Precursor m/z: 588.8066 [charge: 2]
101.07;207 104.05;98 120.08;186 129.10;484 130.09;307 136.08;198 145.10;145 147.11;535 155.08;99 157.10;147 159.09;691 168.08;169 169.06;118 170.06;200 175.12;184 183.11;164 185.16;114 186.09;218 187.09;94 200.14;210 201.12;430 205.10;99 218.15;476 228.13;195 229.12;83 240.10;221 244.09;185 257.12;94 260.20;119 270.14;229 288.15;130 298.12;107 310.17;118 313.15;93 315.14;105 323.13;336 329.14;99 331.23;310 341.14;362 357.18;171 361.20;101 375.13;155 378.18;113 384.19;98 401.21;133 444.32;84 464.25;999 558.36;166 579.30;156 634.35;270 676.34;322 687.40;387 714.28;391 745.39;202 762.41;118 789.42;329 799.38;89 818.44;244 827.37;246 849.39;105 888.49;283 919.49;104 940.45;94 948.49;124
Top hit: EVWQGIPGYK (99%)
Formula: C56H81N13O15; Theoretical neutral mass: 1175.5975 Da; Error: +1.0 ppm; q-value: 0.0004; From protein: Uncharacterized protein LOC116301037 (LOC116301037, A0A6P8IGJ0)
Fragment matches:
101.07  Q immonium
129.10  y_1-H2O
130.09  y_1-NH3
136.08  Y immonium
147.11  y_1
159.09  W immonium
201.12  a_2
229.12  b_2
310.17  y_2
464.25  y_4
634.35  y_6
745.39  y_7-NH3
762.41  y_7
948.49  y_8

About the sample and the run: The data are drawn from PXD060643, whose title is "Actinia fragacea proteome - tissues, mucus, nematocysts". The origin of the sample is Actinia fragacea. Sample conditions: material: nematocysts; extract: SDT buffer protein extract, trypsin digest. Protein cleavage by trypsin. Data acquired on Q Exactive HF.